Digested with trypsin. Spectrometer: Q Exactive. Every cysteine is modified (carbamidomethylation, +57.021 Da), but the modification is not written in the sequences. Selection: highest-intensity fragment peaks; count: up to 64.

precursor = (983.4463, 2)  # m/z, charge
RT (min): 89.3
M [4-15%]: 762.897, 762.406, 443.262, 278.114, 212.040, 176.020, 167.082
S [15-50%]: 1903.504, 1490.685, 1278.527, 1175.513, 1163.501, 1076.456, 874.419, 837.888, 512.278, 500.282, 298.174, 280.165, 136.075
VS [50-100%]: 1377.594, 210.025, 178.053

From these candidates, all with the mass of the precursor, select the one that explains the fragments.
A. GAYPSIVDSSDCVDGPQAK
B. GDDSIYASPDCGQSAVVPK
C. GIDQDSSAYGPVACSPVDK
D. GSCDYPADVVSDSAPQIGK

(A)

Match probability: 0.99
Fragment matches: y4 = 443.262 | y5 +G = 500.282 | y8 +CVD = 874.419 | y10 +SD = 1076.456 | y11 +S = 1163.501 | y12 +D = 1278.527 | y13 +V = 1377.594 | y14 +I = 1490.685 | y16++ +PS = 837.888 | int(PSI-H2O) = 280.165 | int(PSI) = 298.174 | imm Y = 136.075